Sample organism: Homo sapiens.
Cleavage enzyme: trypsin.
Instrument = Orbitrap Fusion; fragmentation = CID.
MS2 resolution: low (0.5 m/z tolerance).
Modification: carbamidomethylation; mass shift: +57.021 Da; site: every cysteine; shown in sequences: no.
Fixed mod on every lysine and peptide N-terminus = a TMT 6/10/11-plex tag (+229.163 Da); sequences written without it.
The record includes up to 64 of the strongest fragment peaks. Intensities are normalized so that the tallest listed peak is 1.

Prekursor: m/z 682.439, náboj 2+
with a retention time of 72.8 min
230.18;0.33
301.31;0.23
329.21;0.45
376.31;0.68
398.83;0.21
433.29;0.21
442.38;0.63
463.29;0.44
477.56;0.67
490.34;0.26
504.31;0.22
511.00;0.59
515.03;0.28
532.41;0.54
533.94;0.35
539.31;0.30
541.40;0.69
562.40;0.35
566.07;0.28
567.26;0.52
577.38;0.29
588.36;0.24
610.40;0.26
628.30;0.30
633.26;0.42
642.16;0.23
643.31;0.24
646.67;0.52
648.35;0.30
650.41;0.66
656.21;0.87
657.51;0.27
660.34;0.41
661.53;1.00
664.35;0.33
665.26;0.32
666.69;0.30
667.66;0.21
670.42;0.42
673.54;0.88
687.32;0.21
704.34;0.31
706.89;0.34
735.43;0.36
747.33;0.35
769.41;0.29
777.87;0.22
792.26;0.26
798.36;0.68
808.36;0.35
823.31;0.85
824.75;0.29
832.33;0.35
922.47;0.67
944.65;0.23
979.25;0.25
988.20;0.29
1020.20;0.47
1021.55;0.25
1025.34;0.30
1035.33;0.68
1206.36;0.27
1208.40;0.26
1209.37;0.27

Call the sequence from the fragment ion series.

The uncharged mass of the precursor at m/z 682.439 (2+) is 1362.863 Da.

For the y series, read from the C-terminus and start from water plus a proton (19.018):
y1 376.31: +357.29 = K(+229.16)
y? 532.41: +156.10 = possibly R, or G + V (order not shown)
y? 660.34: +127.93 = Q
y? 823.31: +162.97 = Y
y? 922.47: +99.16 = V
y? 1035.33: +112.86 = L/I
Gap between the last y ion and the whole peptide (MH+): 328.54 = V with the terminal +229.16

Reading from the N-terminal end, the b series starts at a proton (1.007):
b1 329.21: +328.20 = V with the terminal +229.16
b2 442.38: +113.17 = L/I
b3 541.40: +99.02 = V
b4 704.34: +162.94 = Y
b5 832.33: +127.99 = Q
How far from the last b ion to MH+ minus water? 513.53 = possibly K(+229.16) + R (order not shown)

Together the steps give VLVYQ[gap 156.10]K, with each open stretch written as its mass. Each L may be isoleucine.

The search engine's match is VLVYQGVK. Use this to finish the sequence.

156.10 = GV (calculated 156.090)
Peptide mass: 1362.864 Da (calculated).

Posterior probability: 0.99
What each peak is:
prec-H2O 2+	673.54
y5	823.31
b3	541.40
y1	376.31
y7	1035.33
y6	922.47
b2	442.38
y3	532.41
b1	329.21
y4	660.34
b5	832.33
b4	704.34
y4-NH3	643.31
a1	301.31